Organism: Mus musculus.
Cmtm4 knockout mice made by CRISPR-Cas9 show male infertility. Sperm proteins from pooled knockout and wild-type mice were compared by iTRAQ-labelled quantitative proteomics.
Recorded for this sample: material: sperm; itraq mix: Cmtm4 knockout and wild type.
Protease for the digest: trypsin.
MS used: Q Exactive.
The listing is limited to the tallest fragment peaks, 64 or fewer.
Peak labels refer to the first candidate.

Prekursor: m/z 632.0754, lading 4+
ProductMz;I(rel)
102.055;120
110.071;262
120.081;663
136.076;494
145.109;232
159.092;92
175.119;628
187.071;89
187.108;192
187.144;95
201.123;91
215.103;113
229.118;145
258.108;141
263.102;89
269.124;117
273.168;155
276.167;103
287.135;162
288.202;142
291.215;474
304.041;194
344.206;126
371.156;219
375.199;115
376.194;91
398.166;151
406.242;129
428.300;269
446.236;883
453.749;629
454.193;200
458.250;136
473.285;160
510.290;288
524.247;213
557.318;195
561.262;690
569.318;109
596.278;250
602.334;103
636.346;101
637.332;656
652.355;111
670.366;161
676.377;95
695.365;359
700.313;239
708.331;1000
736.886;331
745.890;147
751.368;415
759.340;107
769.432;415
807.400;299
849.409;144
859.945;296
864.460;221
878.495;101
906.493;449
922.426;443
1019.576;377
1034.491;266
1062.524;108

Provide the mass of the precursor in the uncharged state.
Taking the proton mass 1.00728 off the m/z and then multiplying by 4 gives 2524.272 Da.

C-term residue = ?
Residue: arginine (R).

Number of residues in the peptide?
Its length is 22 residues.

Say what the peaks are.
175.119 [y1], 375.199 [y3], 446.236 [y4], 561.262 [y5], 708.331 [y6], 807.400 [y7], 922.426 [y8], 273.168 [b1], 344.206 [b2], 569.318 [b4], 670.366 [b5], 769.432 [b6], 906.493 [b7], 453.749 [b7++], 1019.576 [b8], 510.290 [b8++], 602.334 [b10++], 695.365 [b12++], 745.890 [b13++], 859.945 [b15++], 287.135 [y2-NH3], 652.355 [b5-H2O], 736.886 [b13-H2O++], 878.495 [a7], 187.071 [internal GE], 187.108 [internal DV-CO], 201.123 [internal TV], 215.103 [internal DV], 229.118 [internal LD], 258.108 [internal DAA], 263.102 [internal FD], 371.156 [internal PSGE], 676.377 [internal PQTVHL], 102.055 [immonium E], 110.071 [immonium H], 120.081 [immonium F], 145.109 [whole tag]

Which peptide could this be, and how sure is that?
(itraq4)-QAPQTVHLPSGETLDVFDAAER (confidence 99%)

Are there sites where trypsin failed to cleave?
No missed cleavages.